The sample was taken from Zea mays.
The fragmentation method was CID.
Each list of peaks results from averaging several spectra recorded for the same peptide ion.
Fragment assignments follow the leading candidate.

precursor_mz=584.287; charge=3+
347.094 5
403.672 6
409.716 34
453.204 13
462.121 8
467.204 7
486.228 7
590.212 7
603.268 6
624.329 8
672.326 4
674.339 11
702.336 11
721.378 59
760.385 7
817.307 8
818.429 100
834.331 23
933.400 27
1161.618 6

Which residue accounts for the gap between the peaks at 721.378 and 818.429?
Difference 97.051, in line with proline (P) (residue mass 97.053).

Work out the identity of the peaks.
| m/z | ion |
|---|---|
| 347.094 | b3 |
| 409.716 | y7 2+ |
| 462.121 | b4 |
| 467.204 | b8 2+ |
| 486.228 | int(PPYQ) |
| 590.212 | b5 |
| 624.329 | y5 |
| 672.326 | int(PPYQVS) |
| 721.378 | y6 |
| 760.385 | y13 2+ |
| 817.307 | b7-NH3 |
| 818.429 | y7 |
| 834.331 | b7 |
| 933.400 | b8 |
| 1161.618 | y10 |

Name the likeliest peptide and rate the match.
C[+57.0215]ADDKPFVPPYQVSK (99%)

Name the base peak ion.
The peak at m/z 818.429 is the ion y7, which here means the last 7 residues (PPYQVSK), charge 1+.

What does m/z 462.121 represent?
The peak at m/z 462.121 is the ion b4, which here means the first 4 residues (CADD), charge 1+.